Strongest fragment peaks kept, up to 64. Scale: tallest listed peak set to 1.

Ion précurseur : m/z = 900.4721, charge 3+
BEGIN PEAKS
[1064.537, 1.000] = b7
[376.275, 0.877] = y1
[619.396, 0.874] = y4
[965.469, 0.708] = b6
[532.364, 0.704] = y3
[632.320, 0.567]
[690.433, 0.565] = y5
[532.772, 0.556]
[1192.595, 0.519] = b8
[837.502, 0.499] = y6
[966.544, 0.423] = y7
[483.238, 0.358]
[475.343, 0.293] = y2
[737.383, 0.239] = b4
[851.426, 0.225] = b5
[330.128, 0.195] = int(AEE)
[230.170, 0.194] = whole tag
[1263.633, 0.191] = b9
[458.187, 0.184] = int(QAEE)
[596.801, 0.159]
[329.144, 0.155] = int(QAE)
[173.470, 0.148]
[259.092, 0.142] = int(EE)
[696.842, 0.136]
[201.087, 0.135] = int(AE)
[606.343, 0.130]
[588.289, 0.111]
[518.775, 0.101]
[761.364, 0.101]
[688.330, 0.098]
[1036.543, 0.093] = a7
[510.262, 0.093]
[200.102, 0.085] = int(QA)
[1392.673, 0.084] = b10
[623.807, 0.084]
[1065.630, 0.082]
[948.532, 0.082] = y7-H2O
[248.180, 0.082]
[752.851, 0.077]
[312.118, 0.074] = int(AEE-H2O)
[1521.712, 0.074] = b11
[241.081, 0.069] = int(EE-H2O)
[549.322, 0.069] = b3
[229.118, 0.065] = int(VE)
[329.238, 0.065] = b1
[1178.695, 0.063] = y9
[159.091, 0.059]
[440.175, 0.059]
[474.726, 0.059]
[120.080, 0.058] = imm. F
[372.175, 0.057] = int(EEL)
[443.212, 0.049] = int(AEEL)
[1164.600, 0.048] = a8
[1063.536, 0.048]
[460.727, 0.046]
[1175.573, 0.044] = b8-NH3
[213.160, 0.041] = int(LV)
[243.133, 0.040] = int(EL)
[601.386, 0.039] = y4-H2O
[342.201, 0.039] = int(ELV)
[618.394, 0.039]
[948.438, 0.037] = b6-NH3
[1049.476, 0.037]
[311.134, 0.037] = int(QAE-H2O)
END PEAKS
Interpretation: (tmt)-VYGM(cam)NNVQAEELVEFASGVK(tmt) (prob. 40%) / something else (prob. 60%)
Precursor neutral mass: 2698.394 Da

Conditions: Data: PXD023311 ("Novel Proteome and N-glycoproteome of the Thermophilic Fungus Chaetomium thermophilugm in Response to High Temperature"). Sample source (organism): Thermochaetoides thermophila. Conditions of this sample: strain: CGMCC 3.17990; material: mycelium; medium: CCM medium; time: 3 days growth; temperature: 30, 50 and 55 °C mixed in one TMT set; fraction: 4. Proteins were digested with trypsin. Instrument: Q Exactive Plus; fragmentation: HCD.